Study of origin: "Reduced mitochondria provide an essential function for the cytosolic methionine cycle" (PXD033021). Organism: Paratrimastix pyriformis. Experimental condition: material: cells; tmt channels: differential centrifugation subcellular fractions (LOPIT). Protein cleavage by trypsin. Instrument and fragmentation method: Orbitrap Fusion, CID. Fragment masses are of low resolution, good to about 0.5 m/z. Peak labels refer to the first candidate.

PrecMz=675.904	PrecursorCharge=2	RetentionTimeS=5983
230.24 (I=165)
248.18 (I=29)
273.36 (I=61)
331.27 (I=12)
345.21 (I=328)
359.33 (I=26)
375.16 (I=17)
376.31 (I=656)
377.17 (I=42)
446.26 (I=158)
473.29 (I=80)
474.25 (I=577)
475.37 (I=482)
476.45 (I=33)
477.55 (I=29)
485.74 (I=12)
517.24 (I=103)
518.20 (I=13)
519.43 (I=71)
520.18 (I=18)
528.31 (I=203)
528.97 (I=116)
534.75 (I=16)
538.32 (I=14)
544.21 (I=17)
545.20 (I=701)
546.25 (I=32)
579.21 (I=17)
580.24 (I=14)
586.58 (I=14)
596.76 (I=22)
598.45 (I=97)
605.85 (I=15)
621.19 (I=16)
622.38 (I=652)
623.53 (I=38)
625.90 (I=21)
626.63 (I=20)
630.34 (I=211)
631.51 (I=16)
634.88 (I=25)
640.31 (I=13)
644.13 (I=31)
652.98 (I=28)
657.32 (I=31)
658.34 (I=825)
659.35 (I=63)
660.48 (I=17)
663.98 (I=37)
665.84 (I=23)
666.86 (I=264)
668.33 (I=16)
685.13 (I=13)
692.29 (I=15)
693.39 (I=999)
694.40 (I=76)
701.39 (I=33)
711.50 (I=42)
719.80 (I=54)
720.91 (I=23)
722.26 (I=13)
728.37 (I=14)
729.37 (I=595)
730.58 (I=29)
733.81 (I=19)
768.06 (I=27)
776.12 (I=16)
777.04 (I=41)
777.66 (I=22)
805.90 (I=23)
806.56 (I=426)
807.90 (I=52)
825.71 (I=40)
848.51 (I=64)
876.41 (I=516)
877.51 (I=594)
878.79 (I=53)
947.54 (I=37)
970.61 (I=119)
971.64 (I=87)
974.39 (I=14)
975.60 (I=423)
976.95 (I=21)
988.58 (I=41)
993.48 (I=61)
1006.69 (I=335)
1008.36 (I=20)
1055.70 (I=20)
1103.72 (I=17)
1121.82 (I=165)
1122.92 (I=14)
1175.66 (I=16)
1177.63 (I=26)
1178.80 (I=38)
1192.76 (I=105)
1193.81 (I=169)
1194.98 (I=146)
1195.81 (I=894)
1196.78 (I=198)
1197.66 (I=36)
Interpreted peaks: {"b1": 345.21, "y1-NH3": 359.33, "y1": 376.31, "y1 isotope": 377.17, "a2": 446.26, "b2": 474.25, "y2": 475.37, "y2 isotope": 476.45, "a3": 517.24, "b3": 545.20, "b3 isotope": 546.25, "y3": 622.38, "y3 isotope": 623.53, "a4": 630.34, "b4": 658.34, "b4 isotope": 659.35, "parent-H2O++": 666.86, "y4": 693.39, "y4 isotope": 694.40, "a5": 701.39, "b5-H2O": 711.50, "b5": 729.37, "y5": 806.56, "a6": 848.51, "b6": 876.41, "y6": 877.51, "a7": 947.54, "b7": 975.60, "y7-H2O": 988.58, "y7": 1006.69}
First choice: (+229.16)-DEAIAFVK(+229.16) [very high]
Intensity explained: 70%; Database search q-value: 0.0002; From protein: Proteasome subunit beta (PAPYR_9917, A0ABQ8U765); Position in protein: 182-189; Taxon: Paratrimastix pyriformis; Neutral mass: 1349.793 Da